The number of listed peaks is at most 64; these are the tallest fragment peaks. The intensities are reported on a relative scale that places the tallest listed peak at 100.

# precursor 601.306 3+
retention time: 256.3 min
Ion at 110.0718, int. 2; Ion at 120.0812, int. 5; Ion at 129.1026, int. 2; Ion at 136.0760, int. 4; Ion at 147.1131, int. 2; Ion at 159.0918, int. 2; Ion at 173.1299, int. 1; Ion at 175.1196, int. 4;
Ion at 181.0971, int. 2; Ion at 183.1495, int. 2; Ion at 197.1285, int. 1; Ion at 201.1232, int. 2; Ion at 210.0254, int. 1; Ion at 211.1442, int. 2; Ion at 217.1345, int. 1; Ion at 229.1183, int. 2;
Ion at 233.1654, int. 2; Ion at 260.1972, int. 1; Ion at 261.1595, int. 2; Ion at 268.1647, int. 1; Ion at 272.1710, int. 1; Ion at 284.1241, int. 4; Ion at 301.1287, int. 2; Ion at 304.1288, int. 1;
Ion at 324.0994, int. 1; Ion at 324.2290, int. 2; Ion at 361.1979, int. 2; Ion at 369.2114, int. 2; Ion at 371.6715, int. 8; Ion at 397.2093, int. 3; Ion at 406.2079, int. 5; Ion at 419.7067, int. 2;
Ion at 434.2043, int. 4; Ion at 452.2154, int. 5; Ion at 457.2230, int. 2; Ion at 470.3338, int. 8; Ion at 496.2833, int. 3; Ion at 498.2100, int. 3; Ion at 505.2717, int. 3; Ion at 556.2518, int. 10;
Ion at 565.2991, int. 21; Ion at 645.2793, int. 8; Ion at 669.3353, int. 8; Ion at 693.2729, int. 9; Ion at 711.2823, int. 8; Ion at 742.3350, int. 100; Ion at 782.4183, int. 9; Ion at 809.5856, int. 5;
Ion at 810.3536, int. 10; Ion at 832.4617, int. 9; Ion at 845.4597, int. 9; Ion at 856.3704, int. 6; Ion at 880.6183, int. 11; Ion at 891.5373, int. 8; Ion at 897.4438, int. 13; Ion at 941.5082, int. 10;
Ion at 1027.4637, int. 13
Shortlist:
* PAPADLPLGLDPFC(cam)YR: 0.99
Formula: C83H124N20O23S
Explained intensity: 55%
Bond coverage: 8 of 15
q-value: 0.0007
Neutral mass: 1800.896 Da
Residues whose order the peaks leave open: P1-D5, P7-L8, L10-D11, C14-Y15
Ions assigned:
- immonium F, 120.0812
- immonium Y, 136.0760
- y1, 175.1196
- int LP-28, 183.1495
- int DL-28, 201.1232
- int LP, 211.1442
- int DL, 229.1183
- int PLG, 268.1647
- int PAD, 284.1241
- int C(cam)Y, 324.0994
- int LPL, 324.2290
- y5(2+), 371.6715
- int PADL, 397.2093
- b5-18, 434.2043
- b5, 452.2154
- y3, 498.2100
- b6, 565.2991
- y4, 645.2793
- y5, 742.3350
- b9, 832.4617
- y8, 1027.4637

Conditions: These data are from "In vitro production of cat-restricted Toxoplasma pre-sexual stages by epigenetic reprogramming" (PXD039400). Species in the dataset: Homo sapiens and Toxoplasma gondii RH. Sample conditions: strain: RH AP2XII-1 mAID / AP2XI-2 mAID; material: infected human foreskin fibroblast cells; genotype: AP2XII-1 and AP2XI-2 conditional double knockdown (auxin-inducible degron); treatment: indole-3-acetic acid (AP2 depletion); time: 48 h; medium: DMEM with 10% fetal bovine serum. The protease here was trypsin. The data come from Q Exactive HF.